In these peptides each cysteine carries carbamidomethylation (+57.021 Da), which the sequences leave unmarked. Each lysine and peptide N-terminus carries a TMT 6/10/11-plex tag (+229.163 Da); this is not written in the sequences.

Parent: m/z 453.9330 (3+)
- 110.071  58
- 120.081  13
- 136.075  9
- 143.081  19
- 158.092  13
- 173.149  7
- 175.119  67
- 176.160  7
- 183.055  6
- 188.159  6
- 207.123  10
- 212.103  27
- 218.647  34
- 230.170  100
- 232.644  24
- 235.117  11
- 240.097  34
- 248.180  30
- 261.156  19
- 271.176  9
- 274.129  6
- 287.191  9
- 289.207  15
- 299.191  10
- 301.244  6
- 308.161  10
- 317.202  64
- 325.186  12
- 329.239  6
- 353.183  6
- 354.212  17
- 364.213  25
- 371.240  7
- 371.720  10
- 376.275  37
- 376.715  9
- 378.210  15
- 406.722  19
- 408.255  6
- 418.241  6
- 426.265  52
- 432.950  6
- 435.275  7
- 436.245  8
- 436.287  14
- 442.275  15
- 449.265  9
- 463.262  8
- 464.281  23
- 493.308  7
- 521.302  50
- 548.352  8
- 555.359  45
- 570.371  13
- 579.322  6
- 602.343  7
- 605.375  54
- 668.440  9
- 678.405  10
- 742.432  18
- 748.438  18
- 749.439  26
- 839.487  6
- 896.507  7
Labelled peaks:
- 175.12: y1
- 548.35: y4
- 605.38: y5
- 742.43: y6
- 371.72: y6^2
- 839.49: y7
- 896.51: y8
- 464.28: b2
- 232.64: b2^2
- 521.30: b3
- 261.16: b3^2
- 378.21: b5^2
- 406.72: b6^2
- 463.26: b7^2
- 158.09: y1-NH3
- 271.18: y2-NH3
- 418.24: y3-NH3
- 436.29: a2
- 493.31: a3
- 110.07: immonium H
- 120.08: immonium F
- 230.17: intact tag
What it could be:
1. PHGPHGLFLR (confidence 99%)
Chemical formula: C61[13C]4H99N18[15N]O13
Calculated mass: 1358.7774 Da
Precursor error: -0.2 ppm
Protein: GPI-anchor transamidase component GPAA1 (Gpaa1, Q9WTK3)
Position in protein: 302-311
Organism: Mus musculus
Order taken from the database: P1-H2, F8-L9

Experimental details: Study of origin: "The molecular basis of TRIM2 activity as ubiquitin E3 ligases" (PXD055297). The study covers Homo sapiens and Mus musculus. Sample details: method: TMT isobaric labelling, high pH reversed-phase fractionation, nanoLC-MS/MS DDA; fraction: fraction 3. For digestion, trypsin was used. Fragment ions were generated by HCD.